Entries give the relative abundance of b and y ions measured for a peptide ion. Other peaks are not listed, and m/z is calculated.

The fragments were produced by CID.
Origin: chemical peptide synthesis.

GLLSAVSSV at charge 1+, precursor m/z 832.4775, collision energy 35
<peaks>
541.334 ... 100.00 "b6"
715.398 ... 85.99 "b8"
628.366 ... 64.01 "b7"
442.266 ... 17.00 "b5"
549.288 ... 13.00 "y6"
662.372 ... 11.00 "y7"
462.256 ... 5.00 "y5"
371.229 ... 4.00 "b4"
284.197 ... 3.00 "b3"
391.219 ... 3.00 "y4"
292.150 ... 2.00 "y3"
</peaks>

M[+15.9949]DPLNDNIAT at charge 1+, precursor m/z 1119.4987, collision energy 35
<peaks>
929.403 ... 100.00 "b8"
1000.440 ... 66.02 "b9"
857.436 ... 34.01 "y8"
816.319 ... 8.00 "b7"
702.276 ... 6.00 "b6"
587.249 ... 4.00 "b5"
647.299 ... 2.00 "y6"
972.463 ... 2.00 "y9"
473.206 ... 1.00 "b4"
</peaks>

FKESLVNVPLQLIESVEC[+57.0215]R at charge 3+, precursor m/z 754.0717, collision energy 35
<peaks>
779.335 ... 100.00 "y6"
672.353 ... 58.98 "y11^2+"
650.293 ... 54.98 "y5"
892.419 ... 41.99 "y7"
917.509 ... 36.01 "b8"
464.192 ... 30.00 "y3"
741.440 ... 28.00 "b13^2+"
684.898 ... 25.00 "b12^2+"
805.961 ... 23.00 "b14^2+"
1005.503 ... 23.00 "y8"
563.261 ... 22.00 "y4"
704.398 ... 16.00 "b6"
721.887 ... 15.00 "y12^2+"
849.477 ... 15.00 "b15^2+"
335.150 ... 13.00 "y2"
899.011 ... 13.00 "b16^2+"
818.441 ... 11.00 "b7"
963.533 ... 9.00 "b17^2+"
564.327 ... 8.00 "b10^2+"
1343.699 ... 8.00 "y11"
605.329 ... 7.00 "b5"
628.356 ... 7.00 "b11^2+"
828.443 ... 7.00 "y14^2+"
1127.646 ... 7.00 "b10"
567.285 ... 6.00 "y9^2+"
1133.562 ... 6.00 "y9"
1043.548 ... 5.00 "b18^2+"
1255.704 ... 5.00 "b11"
446.713 ... 4.00 "y7^2+"
1014.562 ... 4.00 "b9"
1368.789 ... 4.00 "b12"
884.985 ... 3.00 "y15^2+"
276.171 ... 2.00 "b2"
405.213 ... 2.00 "b3"
459.258 ... 2.00 "b8^2+"
503.255 ... 2.00 "y8^2+"
623.827 ... 2.00 "y10^2+"
778.909 ... 2.00 "y13^2+"
1246.646 ... 2.00 "y10"
390.171 ... 1.00 "y6^2+"
409.724 ... 1.00 "b7^2+"
507.785 ... 1.00 "b9^2+"
993.022 ... 1.00 "y17^2+"
1057.070 ... 1.00 "y18^2+"
</peaks>

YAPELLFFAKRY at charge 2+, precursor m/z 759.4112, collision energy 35
<peaks>
642.361 ... 100.00 "y10^2+"
831.451 ... 14.00 "y6"
668.874 ... 9.00 "b11^2+"
944.535 ... 9.00 "y7"
677.880 ... 8.00 "y11^2+"
684.383 ... 8.00 "y5"
537.314 ... 4.00 "y4"
687.371 ... 4.00 "b6"
1057.619 ... 4.00 "y8"
1283.715 ... 4.00 "y10"
529.313 ... 3.00 "y8^2+"
593.835 ... 3.00 "y9^2+"
338.182 ... 2.00 "y2"
466.277 ... 2.00 "y3"
574.287 ... 2.00 "b5"
590.824 ... 2.00 "b10^2+"
981.508 ... 2.00 "b8"
834.440 ... 1.00 "b7"
1052.545 ... 1.00 "b9"
1186.662 ... 1.00 "y9"
</peaks>

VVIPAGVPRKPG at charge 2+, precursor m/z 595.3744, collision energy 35
<peaks>
439.764 ... 100.00 "y9^2+"
878.521 ... 37.01 "y9"
496.306 ... 22.00 "y10^2+"
554.341 ... 13.00 "y5"
557.858 ... 12.00 "b11^2+"
710.431 ... 6.00 "y7"
199.144 ... 5.00 "b2"
312.228 ... 3.00 "b3"
636.408 ... 3.00 "b7"
781.468 ... 3.00 "y8"
537.340 ... 2.00 "b6"
653.409 ... 2.00 "y6"
1017.657 ... 2.00 "b10"
545.840 ... 1.00 "y11^2+"
991.605 ... 1.00 "y10"
</peaks>

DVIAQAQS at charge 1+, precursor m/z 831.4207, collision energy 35
<peaks>
598.320 ... 100.00 "b6"
726.378 ... 89.01 "b7"
527.282 ... 34.01 "b5"
504.241 ... 23.00 "y5"
399.224 ... 22.00 "b4"
328.187 ... 14.00 "b3"
617.325 ... 14.00 "y6"
433.204 ... 11.00 "y4"
305.146 ... 2.00 "y3"
</peaks>

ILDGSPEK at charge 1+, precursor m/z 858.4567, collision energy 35
<peaks>
373.208 ... 100.00 "y3"
517.262 ... 81.98 "y5"
632.289 ... 29.00 "y6"
712.351 ... 12.00 "b7"
460.240 ... 9.00 "y4"
486.256 ... 6.00 "b5"
745.373 ... 6.00 "y7"
276.155 ... 3.00 "y2"
342.202 ... 1.00 "b3"
</peaks>

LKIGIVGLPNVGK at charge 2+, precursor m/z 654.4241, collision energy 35
<peaks>
1066.662 ... 100.00 "y11"
783.472 ... 93.02 "y8"
684.404 ... 89.99 "y7"
953.578 ... 77.98 "y10"
514.298 ... 56.98 "y5"
624.444 ... 50.00 "b6"
794.550 ... 40.99 "b8"
525.376 ... 33.01 "b5"
597.882 ... 22.00 "y12^2+"
627.382 ... 20.00 "y6"
355.270 ... 18.01 "b3"
1104.714 ... 18.01 "b11"
242.186 ... 17.00 "b2"
412.292 ... 17.00 "b4"
896.556 ... 16.00 "y9"
681.466 ... 10.00 "b7"
1161.735 ... 7.00 "b12"
204.134 ... 4.00 "y2"
303.203 ... 4.00 "y3"
581.371 ... 4.00 "b12^2+"
1005.646 ... 4.00 "b10"
533.835 ... 3.00 "y11^2+"
552.861 ... 3.00 "b11^2+"
341.237 ... 2.00 "b7^2+"
397.779 ... 2.00 "b8^2+"
417.246 ... 2.00 "y4"
477.293 ... 2.00 "y10^2+"
891.603 ... 2.00 "b9"
446.305 ... 1.00 "b9^2+"
</peaks>

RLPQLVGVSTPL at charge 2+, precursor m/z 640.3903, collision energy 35
<peaks>
1051.626 ... 100.00 "b10"
707.456 ... 52.00 "b6"
863.546 ... 46.00 "b8"
229.155 ... 45.00 "y2"
573.324 ... 28.00 "y6"
574.843 ... 12.00 "b11^2+"
950.578 ... 12.00 "b9"
608.388 ... 11.00 "b5"
432.277 ... 9.00 "b8^2+"
417.234 ... 8.00 "y4"
526.317 ... 8.00 "b10^2+"
330.202 ... 6.00 "y3"
672.393 ... 6.00 "y7"
764.478 ... 6.00 "b7"
495.304 ... 5.00 "b4"
1010.588 ... 5.00 "y10"
516.303 ... 4.00 "y5"
382.742 ... 3.00 "b7^2+"
785.477 ... 3.00 "y8"
270.192 ... 2.00 "b2"
475.793 ... 1.00 "b9^2+"
</peaks>

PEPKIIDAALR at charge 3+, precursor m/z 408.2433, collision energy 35
<peaks>
498.814 ... 100.00 "y9^2+"
545.304 ... 17.00 "y5"
227.103 ... 15.00 "b2"
430.277 ... 10.00 "y4"
339.713 ... 7.00 "b6^2+"
771.472 ... 7.00 "y7"
226.629 ... 6.00 "b4^2+"
658.388 ... 6.00 "y6"
359.240 ... 5.00 "y3"
397.226 ... 4.00 "b7^2+"
450.287 ... 3.00 "y8^2+"
283.171 ... 2.00 "b5^2+"
288.203 ... 2.00 "y2"
329.698 ... 2.00 "y6^2+"
452.250 ... 2.00 "b4"
565.334 ... 2.00 "b5"
175.119 ... 1.00 "y1"
563.335 ... 1.00 "y10^2+"
</peaks>

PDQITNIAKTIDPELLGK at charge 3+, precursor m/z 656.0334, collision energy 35
<peaks>
813.477 ... 100.00 "y15^2+"
877.507 ... 68.02 "y16^2+"
756.935 ... 64.99 "y14^2+"
935.020 ... 58.01 "y17^2+"
771.425 ... 50.00 "y7"
985.556 ... 29.00 "y9"
341.146 ... 28.00 "b3"
884.509 ... 21.00 "y8"
706.411 ... 18.99 "y13^2+"
853.441 ... 17.00 "b8"
782.404 ... 14.00 "b7"
430.302 ... 13.00 "y4"
541.796 ... 12.00 "b10^2+"
454.230 ... 10.00 "b4"
557.329 ... 10.00 "y10^2+"
592.848 ... 10.00 "y11^2+"
981.536 ... 10.00 "b9"
669.320 ... 9.00 "b6"
555.277 ... 8.00 "b5"
825.441 ... 8.00 "b15^2+"
317.218 ... 7.00 "y3"
598.338 ... 7.00 "b11^2+"
910.494 ... 7.00 "b17^2+"
213.087 ... 6.00 "b2"
1113.651 ... 6.00 "y10"
768.899 ... 5.00 "b14^2+"
881.983 ... 4.00 "b16^2+"
1082.584 ... 4.00 "b10"
204.134 ... 3.00 "y2"
493.282 ... 3.00 "y9^2+"
559.345 ... 3.00 "y5"
704.378 ... 3.00 "b13^2+"
1184.688 ... 3.00 "y11"
1310.695 ... 3.00 "b12"
328.703 ... 2.00 "y6^2+"
491.272 ... 2.00 "b9^2+"
1195.668 ... 2.00 "b11"
215.655 ... 1.00 "y4^2+"
386.216 ... 1.00 "y7^2+"
442.758 ... 1.00 "y8^2+"
</peaks>